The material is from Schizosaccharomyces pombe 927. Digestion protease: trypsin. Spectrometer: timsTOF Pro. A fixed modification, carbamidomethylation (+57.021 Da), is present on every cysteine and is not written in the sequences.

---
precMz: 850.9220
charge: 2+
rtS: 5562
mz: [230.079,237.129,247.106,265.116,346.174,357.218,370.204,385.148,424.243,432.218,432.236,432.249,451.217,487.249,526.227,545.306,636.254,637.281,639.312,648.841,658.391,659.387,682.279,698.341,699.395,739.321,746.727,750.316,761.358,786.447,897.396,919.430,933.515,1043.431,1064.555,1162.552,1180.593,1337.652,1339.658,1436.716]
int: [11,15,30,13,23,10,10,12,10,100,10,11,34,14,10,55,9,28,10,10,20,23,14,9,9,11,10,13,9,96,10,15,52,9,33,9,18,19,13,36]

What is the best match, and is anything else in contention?
- YTVSADMFQLLGEAR	confident

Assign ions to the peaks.
432.22 -> y4; 545.31 -> y5; 658.39 -> y6; 786.45 -> y7; 933.52 -> y8; 1064.56 -> y9; 1337.65 -> y12; 1436.72 -> y13; 265.12 -> b2; 451.22 -> b4; 637.28 -> b6; 1162.55 -> y10-NH3; 247.11 -> b2-H2O; 346.17 -> b3-H2O; 750.32 -> b7-H2O

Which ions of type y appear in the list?
y4, y5, y6, y7, y8, y9, y12 and y13.

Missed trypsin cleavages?
The peptide contains none.